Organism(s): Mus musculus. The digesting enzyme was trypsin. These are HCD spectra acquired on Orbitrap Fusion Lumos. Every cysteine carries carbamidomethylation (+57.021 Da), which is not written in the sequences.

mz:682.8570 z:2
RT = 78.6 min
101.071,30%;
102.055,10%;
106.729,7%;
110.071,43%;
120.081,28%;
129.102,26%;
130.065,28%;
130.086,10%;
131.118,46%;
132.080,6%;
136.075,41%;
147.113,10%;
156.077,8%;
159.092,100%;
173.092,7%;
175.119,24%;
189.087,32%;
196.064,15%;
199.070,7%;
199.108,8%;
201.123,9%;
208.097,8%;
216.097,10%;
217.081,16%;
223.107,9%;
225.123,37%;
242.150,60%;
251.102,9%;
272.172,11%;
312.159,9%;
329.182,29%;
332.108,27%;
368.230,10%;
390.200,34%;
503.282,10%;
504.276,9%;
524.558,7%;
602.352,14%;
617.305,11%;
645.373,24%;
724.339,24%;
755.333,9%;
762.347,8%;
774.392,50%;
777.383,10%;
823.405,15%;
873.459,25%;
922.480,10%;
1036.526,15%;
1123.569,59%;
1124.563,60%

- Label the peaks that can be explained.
  y1 +K	147.113
y3 +NE	390.200
y4 +L	503.282
y5 +V	602.352
y7 +GD	774.392
y8 +V	873.459
y9 +Y	1036.526
y10 +S	1123.569
b2 +IQ	242.150
b3 +S	329.182
y1-18	129.102
y1-17	130.086
y11-18^2	617.305
b2-17	225.123
b3-17	312.159
Imm-Q	101.071
Imm-E	102.055
Imm-Y	136.075
y10 isotope	1124.563

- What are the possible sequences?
  IQSYVGDVLNEK
Estimated probability: 99%
Next best: nothing close

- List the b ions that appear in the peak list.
  b2 and b3.

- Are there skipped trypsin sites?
  None were missed.